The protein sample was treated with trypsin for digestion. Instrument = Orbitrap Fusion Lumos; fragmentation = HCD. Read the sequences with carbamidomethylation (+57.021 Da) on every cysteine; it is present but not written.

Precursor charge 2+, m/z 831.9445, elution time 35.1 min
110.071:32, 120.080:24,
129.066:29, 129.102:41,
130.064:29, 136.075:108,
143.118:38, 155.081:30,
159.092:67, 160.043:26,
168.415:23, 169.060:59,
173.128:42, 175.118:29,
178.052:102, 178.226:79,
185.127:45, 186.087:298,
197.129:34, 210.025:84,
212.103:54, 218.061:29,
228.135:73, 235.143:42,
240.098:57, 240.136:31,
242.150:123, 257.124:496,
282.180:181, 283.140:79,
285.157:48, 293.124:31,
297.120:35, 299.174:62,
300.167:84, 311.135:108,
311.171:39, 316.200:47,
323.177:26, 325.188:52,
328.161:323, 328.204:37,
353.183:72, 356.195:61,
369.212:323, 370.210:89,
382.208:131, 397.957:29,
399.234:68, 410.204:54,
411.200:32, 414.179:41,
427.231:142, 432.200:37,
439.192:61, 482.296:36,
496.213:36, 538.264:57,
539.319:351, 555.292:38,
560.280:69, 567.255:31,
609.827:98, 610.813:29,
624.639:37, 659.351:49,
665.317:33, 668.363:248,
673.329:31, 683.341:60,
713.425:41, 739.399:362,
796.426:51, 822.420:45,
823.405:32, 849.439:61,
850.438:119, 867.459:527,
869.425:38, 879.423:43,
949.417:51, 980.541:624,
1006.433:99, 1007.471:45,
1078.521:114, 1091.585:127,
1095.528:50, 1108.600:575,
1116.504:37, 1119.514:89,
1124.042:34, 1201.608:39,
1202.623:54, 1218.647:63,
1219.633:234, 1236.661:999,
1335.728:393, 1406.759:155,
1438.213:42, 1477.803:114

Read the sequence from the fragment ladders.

Charge 2+ and m/z 831.9445 put the neutral mass of the precursor at 1661.874 Da.

y series from the C-terminal end, starting value H2O + H+ (19.018):
y1 185.127: +166.109 = R(+10.01)
y2 282.180: +97.053 = P
y3 369.212: +87.032 = S
y4 482.296: +113.084 = L/I
y5 539.319: +57.023 = G
y6 668.363: +129.044 = E
y7 739.399: +71.036 = A
y8 867.459: +128.060 = Q
y9 980.541: +113.082 = L/I
y10 1108.600: +128.059 = Q
y11 1236.661: +128.061 = Q
y12 1335.728: +99.067 = V
y13 1406.759: +71.031 = A
y14 1477.803: +71.044 = A
Gap from the last y ion to MH+: 185.08 = a gap that could be A + N, or G + Q

With a proton (1.007) as the starting point, the b ladder from the N-terminus reads:
b2 186.087: +185.080 = a gap that could be A + N, or G + Q
b3 257.124: +71.037 = A
b4 328.161: +71.037 = A
b5 427.231: +99.070 = V
b6 555.292: +128.061 = Q
b7 683.341: +128.049 = Q
b8 796.426: +113.085 = L/I

Result: [185.080]AAVQQLQAEGLSPR[+10.0083], incomplete where a mass is shown. L is written for L/I.

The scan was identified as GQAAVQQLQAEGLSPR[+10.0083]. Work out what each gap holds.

GQ weighs 185.080, for the gap of 185.080.
Whole peptide: calculated 1661.872 Da, measured 1661.874.

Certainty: 99%
Marked peaks: 1236.661: y11+ | 980.541: y9+ | 1108.600: y10+ | 867.459: y8+ | 257.124: b3+ | 1335.728: y12+ | 739.399: y7+ | 539.319: y5+ | 369.212: y3+ | 328.161: b4+ | 186.087: b2+ | 668.363: y6+ | 1219.633: y11-NH3+ | 282.180: y2+ | 1406.759: y13+ | 427.231: b5+ | 1091.585: y10-NH3+ | 242.150: internal-QL | 850.438: y8-NH3+ | 1477.803: y14+ | 311.135: b4-NH3+ | 609.827: y11-H2O++ | 370.210: internal-QQL | 300.167: a4+ | 228.135: internal-VQ | 399.234: a5+ | 1218.647: y11-H2O+ | 299.174: internal-AVQ | 849.439: y8-H2O+ | 356.195: internal-VQQ | 683.341: b7+ | 169.060: b2-NH3+ | 538.264: b6-NH3+ | 240.098: b3-NH3+ | 410.204: b5-NH3+ | 796.426: b8+ | 185.127: y1+ | 555.292: b6+ | 482.296: y4+